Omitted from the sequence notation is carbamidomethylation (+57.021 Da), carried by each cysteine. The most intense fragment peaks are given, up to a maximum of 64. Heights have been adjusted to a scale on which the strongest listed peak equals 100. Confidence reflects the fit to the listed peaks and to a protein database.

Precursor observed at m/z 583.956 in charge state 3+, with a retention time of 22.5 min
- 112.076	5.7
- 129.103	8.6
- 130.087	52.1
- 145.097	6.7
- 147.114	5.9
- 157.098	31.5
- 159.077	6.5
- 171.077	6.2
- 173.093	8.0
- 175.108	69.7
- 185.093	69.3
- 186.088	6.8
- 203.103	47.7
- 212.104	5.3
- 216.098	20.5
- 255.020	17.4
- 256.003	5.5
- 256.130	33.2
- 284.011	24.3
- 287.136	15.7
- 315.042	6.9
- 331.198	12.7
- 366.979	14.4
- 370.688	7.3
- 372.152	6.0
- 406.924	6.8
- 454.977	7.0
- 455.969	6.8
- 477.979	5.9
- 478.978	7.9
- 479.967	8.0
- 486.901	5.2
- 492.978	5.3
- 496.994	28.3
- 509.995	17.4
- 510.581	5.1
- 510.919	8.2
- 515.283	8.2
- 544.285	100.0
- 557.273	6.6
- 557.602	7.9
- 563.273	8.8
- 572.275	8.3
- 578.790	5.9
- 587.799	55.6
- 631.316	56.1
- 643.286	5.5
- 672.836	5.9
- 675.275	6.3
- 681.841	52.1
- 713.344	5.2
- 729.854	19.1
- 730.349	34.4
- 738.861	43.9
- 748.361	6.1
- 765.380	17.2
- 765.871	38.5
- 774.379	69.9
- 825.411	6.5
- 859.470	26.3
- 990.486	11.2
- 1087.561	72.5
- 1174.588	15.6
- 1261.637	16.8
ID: TTANTSSPMSTRPSPSK
Chance of being right: 99%
PTMs: none | Formula: C70H120N22O28S | Theoretical neutral mass: 1748.8363 Da | Cleavages seen: 10 of 16 | Species: Homo sapiens
Matched peaks:
- 112.076	5.7 n/a
- 129.103	8.6 y1-H2O
- 130.087	52.1 y1-NH3
- 145.097	6.7 int(TA-CO)
- 147.114	5.9 y1
- 157.098	31.5 y3-H2O++
- 159.077	6.5 n/a
- 171.077	6.2 n/a
- 173.093	8.0 int(TA)
- 175.108	69.7 a2
- 185.093	69.3 b2-H2O
- 186.088	6.8 int(AN)
- 203.103	47.7 b2
- 212.104	5.3 n/a
- 216.098	20.5 int(NT)
- 255.020	17.4 n/a
- 256.003	5.5 n/a
- 256.130	33.2 b3-H2O
- 284.011	24.3 n/a
- 287.136	15.7 int(TAN)
- 315.042	6.9 n/a
- 331.198	12.7 y3
- 366.979	14.4 n/a
- 370.688	7.3 n/a
- 372.152	6.0 n/a
- 406.924	6.8 n/a
- 454.977	7.0 n/a
- 455.969	6.8 n/a
- 477.979	5.9 n/a
- 478.978	7.9 n/a
- 479.967	8.0 n/a
- 486.901	5.2 n/a
- 492.978	5.3 n/a
- 496.994	28.3 n/a
- 509.995	17.4 n/a
- 510.581	5.1 n/a
- 510.919	8.2 n/a
- 515.283	8.2 y5
- 544.285	100.0 y10++
- 557.273	6.6 n/a
- 557.602	7.9 n/a
- 563.273	8.8 n/a
- 572.275	8.3 n/a
- 578.790	5.9 y11-H2O++
- 587.799	55.6 y11++
- 631.316	56.1 y12++
- 643.286	5.5 n/a
- 672.836	5.9 y13-H2O++
- 675.275	6.3 n/a
- 681.841	52.1 y13++
- 713.344	5.2 n/a
- 729.854	19.1 y14-H2O++
- 730.349	34.4 y14-NH3++
- 738.861	43.9 y14++
- 748.361	6.1 n/a
- 765.380	17.2 y15-H2O++
- 765.871	38.5 y15-NH3++
- 774.379	69.9 y15++
- 825.411	6.5 n/a
- 859.470	26.3 y8
- 990.486	11.2 n/a
- 1087.561	72.5 y10
- 1174.588	15.6 y11
- 1261.637	16.8 y12

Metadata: Sample source (organism): Homo sapiens. Fragmentation technique: HCD.